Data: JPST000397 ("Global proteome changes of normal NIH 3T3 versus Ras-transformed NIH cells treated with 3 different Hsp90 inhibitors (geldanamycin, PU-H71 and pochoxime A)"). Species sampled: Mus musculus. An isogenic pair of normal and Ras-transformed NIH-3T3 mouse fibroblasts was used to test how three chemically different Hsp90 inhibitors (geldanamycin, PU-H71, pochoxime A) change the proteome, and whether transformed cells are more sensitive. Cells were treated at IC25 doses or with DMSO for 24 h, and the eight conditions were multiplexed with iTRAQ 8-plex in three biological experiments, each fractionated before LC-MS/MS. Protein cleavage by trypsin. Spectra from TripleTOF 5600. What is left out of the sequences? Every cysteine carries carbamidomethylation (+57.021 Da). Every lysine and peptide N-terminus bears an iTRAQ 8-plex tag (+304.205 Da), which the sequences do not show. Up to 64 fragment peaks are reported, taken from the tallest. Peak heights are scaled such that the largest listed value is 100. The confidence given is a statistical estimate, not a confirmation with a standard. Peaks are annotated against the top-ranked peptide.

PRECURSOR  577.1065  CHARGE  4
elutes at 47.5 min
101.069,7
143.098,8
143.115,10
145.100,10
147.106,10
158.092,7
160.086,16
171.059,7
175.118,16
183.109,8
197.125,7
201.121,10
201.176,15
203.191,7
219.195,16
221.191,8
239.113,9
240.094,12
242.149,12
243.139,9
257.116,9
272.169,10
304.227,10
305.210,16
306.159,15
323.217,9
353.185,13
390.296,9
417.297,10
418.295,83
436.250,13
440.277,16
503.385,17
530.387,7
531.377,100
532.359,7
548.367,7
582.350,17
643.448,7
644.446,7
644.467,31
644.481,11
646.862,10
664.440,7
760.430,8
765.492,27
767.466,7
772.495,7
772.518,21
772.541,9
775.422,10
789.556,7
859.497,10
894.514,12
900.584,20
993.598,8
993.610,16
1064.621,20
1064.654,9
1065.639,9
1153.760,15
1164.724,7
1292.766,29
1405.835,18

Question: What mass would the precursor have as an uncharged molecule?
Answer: 2304.397 Da, calculated as (m/z − 1.00728) × 4.

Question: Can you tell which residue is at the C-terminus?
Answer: It is arginine (R).

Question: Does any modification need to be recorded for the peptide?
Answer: Negative.

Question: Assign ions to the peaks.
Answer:
imm Q	101.069
y1-NH3	158.092
y1	175.118
int LQ	242.149
whole tag	305.210
a1	390.296
b1	418.295
a2	503.385
b2	531.377
y8++	582.350
b3	644.467
y3	664.440
y4	765.492
b4	772.518
y5	894.514
b5	900.584
y6	993.598
y7	1064.621
y9	1292.766
y10	1405.835

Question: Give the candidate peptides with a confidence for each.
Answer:
  LLLQQLEVAVETGKR 0.99

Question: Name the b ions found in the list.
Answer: b1, b2, b3, b4 and b5.

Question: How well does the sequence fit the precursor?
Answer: Calculated m/z 577.1070 implies an error of -0.9 ppm.

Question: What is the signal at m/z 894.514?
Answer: That's y5 at m/z 894.514, in other words the last 5 residues (ETGKR), charge 1+.

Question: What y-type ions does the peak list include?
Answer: y1, y3, y4, y5, y6, y7, y8, y9 and y10.